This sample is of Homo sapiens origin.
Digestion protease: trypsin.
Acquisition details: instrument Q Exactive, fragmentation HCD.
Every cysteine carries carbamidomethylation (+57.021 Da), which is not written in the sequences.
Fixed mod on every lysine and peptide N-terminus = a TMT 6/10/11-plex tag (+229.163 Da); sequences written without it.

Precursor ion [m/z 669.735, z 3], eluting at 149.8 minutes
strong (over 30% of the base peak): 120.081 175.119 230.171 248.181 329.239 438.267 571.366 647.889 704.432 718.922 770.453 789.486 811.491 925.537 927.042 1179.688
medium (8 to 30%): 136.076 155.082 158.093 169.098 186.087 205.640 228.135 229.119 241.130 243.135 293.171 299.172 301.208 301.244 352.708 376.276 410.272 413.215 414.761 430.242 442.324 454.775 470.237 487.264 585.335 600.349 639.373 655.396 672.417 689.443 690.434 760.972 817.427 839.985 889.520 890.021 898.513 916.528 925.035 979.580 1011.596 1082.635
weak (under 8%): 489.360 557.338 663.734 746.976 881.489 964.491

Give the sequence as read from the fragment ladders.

The 3+ precursor ion, m/z 669.735, has neutral mass 2006.183 Da.

y ions in order from the C-terminus, measured from water plus a proton (19.018):
y1 175.119: +156.101 = R
y? 430.242: +255.123 = a gap, left open
y? 487.264: +57.022 = G
y? 600.349: +113.085 = L/I
y? 770.453: +170.104 = a gap that could be A + V, or G + L/I
y? 898.513: +128.060 = Q
y? 1011.596: +113.083 = L/I
y? 1082.635: +71.039 = A
y? 1179.688: +97.053 = P
Mass difference, last y ion to MH+: 827.50 = a gap, left open

Beginning at a proton (1.007), read the b ions from the N-terminus:
b1 329.239: +328.232 = V with the terminal +229.16
b2 442.324: +113.085 = L/I
b3 571.366: +129.042 = E
b4 672.417: +101.051 = T

The complement of y 1179.688 lies 156.09 from b 672.417: R

Together the steps give VLETRPALQ[gap 170.104]LG[gap 255.123]R, with each open stretch written as its mass. L stands for leucine or isoleucine, which have the same mass.

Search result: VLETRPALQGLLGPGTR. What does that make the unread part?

170.104 Da is GL, whose residues add up to 170.106.
255.123 Da is PGT, whose residues add up to 255.122.
The peptide's calculated mass is 2006.184 Da.

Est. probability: 99%
Assigned peaks:
m/z 175.119: y1 +R
m/z 430.242: y4 +PGT
m/z 487.264: y5 +G
m/z 600.349: y6 +L
m/z 770.453: y8 +GL
m/z 898.513: y9 +Q
m/z 1011.596: y10 +L
m/z 1082.635: y11 +A
m/z 1179.688: y12 +P
m/z 718.922: y14++ +TR
m/z 839.985: y16++ +LE
m/z 329.239: b1 +V
m/z 442.324: b2 +L
m/z 571.366: b3 +E
m/z 672.417: b4 +T
m/z 414.761: b5++ +R
m/z 647.889: b10++
m/z 704.432: b11++ +L
m/z 760.972: b12++ +L
m/z 789.486: b13++ +G
m/z 158.093: y1-NH3
m/z 413.215: y4-NH3
m/z 470.237: y5-NH3
m/z 881.489: y9-NH3
m/z 811.491: b5-NH3
m/z 454.775: b6-NH3++
m/z 979.580: b7-NH3
m/z 639.373: b10-NH3++
m/z 301.244: a1
m/z 663.734: prec-H2O+++
m/z 155.082: internal-GP
m/z 169.098: internal-PA
m/z 186.087: internal-QG
m/z 243.135: internal-LE
m/z 299.172: internal-LQG
m/z 230.171: intact tag